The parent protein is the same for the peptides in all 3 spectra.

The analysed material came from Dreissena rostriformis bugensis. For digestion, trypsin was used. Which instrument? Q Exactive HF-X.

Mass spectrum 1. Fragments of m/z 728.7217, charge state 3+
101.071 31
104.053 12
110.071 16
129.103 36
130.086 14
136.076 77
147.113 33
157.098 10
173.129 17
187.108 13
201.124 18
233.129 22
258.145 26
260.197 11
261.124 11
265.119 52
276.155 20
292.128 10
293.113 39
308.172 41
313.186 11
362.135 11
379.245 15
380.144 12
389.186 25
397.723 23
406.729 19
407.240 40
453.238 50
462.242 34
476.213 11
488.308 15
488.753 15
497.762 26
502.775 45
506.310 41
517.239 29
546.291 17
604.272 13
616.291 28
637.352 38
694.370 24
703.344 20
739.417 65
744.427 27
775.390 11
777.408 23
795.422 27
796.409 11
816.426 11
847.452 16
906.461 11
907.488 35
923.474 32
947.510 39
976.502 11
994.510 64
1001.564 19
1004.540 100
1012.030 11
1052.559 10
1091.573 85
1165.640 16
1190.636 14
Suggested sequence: LGHVVMGTQAVSPYQQVIEK 0.99
Fragment assignments: 101.071 [imm Q], 104.053 [imm M], 110.071 [imm H], 129.103 [y1-H2O], 130.086 [y1-NH3], 136.076 [imm Y], 147.113 [y1], 187.108 [internal-VS], 233.129 [internal-PY-CO], 258.145 [y2-H2O], 261.124 [internal-PY], 276.155 [y2], 292.128 [internal-YQ], 308.172 [b3], 379.245 [a4], 389.186 [internal-VMGT], 407.240 [b4], 453.238 [b9-H2O²⁺], 462.242 [b9²⁺], 476.213 [internal-SPYQ], 488.308 [y4], 488.753 [b10-H2O²⁺], 497.762 [b10²⁺], 502.775 [y8²⁺], 506.310 [b5], 517.239 [internal-PYQQ], 546.291 [y9²⁺], 637.352 [b6], 694.370 [b7], 744.427 [y6], 777.408 [b8-H2O], 795.422 [b8], 907.488 [y7], 923.474 [b9], 976.502 [b10-H2O], 994.510 [b10], 1004.540 [y8], 1091.573 [y9], 1190.636 [y10]

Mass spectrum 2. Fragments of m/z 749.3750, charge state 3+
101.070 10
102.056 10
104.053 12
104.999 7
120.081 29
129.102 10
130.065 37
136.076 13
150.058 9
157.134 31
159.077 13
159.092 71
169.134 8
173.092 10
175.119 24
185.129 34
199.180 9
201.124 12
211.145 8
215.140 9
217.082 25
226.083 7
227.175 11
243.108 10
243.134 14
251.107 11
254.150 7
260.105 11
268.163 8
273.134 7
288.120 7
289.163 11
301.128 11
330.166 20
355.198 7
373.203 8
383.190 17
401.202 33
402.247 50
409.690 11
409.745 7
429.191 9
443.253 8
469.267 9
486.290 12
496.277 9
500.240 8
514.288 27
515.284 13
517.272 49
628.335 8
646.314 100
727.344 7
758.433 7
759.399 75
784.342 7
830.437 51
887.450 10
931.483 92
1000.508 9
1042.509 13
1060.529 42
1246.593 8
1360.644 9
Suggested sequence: LASEILMQNWETALEDLNR 0.99
Fragment assignments: 101.070 [imm Q], 102.056 [imm E], 104.053 [imm M], 157.134 [a2], 159.077 [internal-AS], 159.092 [imm W], 173.092 [internal-TA], 175.119 [y1], 185.129 [b2], 199.180 [internal-IL-CO], 215.140 [internal-EI-CO], 217.082 [internal-SE], 227.175 [internal-IL], 243.108 [internal-QN], 243.134 [internal-EI], 254.150 [b3-H2O], 260.105 [internal-MQ], 273.134 [internal-NW-CO], 288.120 [internal-ASE], 289.163 [y2], 301.128 [internal-NW], 330.166 [internal-SEI], 383.190 [b4-H2O], 401.202 [b4], 402.247 [y3], 429.191 [internal-QNW], 443.253 [internal-SEIL], 486.290 [a5], 496.277 [b5-H2O], 500.240 [y4-NH3], 514.288 [b5], 517.272 [y4], 646.314 [y5], 759.399 [y6], 830.437 [y7], 931.483 [y8], 1000.508 [b9], 1042.509 [y9-H2O], 1060.529 [y9], 1246.593 [y10], 1360.644 [y11]

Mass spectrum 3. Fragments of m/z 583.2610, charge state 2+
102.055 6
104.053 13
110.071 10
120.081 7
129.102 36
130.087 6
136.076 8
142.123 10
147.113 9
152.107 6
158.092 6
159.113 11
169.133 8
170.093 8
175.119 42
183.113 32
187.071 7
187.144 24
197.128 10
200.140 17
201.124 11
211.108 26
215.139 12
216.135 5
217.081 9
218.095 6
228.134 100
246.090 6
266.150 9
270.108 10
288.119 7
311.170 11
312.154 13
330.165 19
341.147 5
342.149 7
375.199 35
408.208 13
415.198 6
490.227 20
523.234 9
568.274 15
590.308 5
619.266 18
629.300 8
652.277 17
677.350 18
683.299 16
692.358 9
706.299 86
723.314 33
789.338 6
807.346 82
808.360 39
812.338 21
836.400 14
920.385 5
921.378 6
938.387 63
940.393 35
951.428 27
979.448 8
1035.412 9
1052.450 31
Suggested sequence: LNMTSEDAER 0.99
Fragment assignments: 102.055 [imm E], 104.053 [imm M], 158.092 [y1-NH3], 175.119 [y1], 187.071 [internal-DA], 200.140 [a2], 211.108 [b2-NH3], 217.081 [internal-SE], 218.095 [internal-NM-CO], 228.134 [b2], 246.090 [internal-NM], 342.149 [b3-NH3], 375.199 [y3], 490.227 [y4], 619.266 [y5], 706.299 [y6], 789.338 [y7-H2O], 807.346 [y7], 920.385 [y8-H2O], 938.387 [y8], 1035.412 [y9-NH3]

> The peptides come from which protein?
Eukaryotic translation initiation factor 3 subunit E (DPMN_177098, A0A9D4EAE0, Dreissena polymorpha).

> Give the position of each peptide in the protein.
LASEILMQNWETALEDLNR (174-192), LNMTSEDAER (359-368), LGHVVMGTQAVSPYQQVIEK (387-406).

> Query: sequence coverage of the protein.
49 of 439 residues (11%).